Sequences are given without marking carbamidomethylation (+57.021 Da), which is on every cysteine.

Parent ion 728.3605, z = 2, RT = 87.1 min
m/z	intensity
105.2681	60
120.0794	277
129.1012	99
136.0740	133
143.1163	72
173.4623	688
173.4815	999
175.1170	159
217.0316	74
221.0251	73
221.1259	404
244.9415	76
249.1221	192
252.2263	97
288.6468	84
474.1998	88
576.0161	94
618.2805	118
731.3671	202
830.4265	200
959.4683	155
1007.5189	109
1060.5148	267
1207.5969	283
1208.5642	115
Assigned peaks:
ion	m/z
Imm-F	120.0794
y_1	175.1170
a_2	221.1259
b_2	249.1221
y_5	618.2805
y_6	731.3671
y_7	830.4265
y_8	959.4683
y_9	1060.5148
y_10	1207.5969
Assignment: TFFTEVLNEAER
Assignment confidence: 99%
Modified residues: none
Elemental formula: C65H98N16O22
Calculated monoisotopic mass: 1454.7042 Da
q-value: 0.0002
Observed mass: 1454.706 Da

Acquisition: The sample under study is from Labeo rohita. Sample details: material: intestine tissue; treatment: vehicle (PBS injection); time: 48 hours post infection. Digestion of the proteins employed trypsin. Acquisition details: instrument Orbitrap Fusion, fragmentation HCD.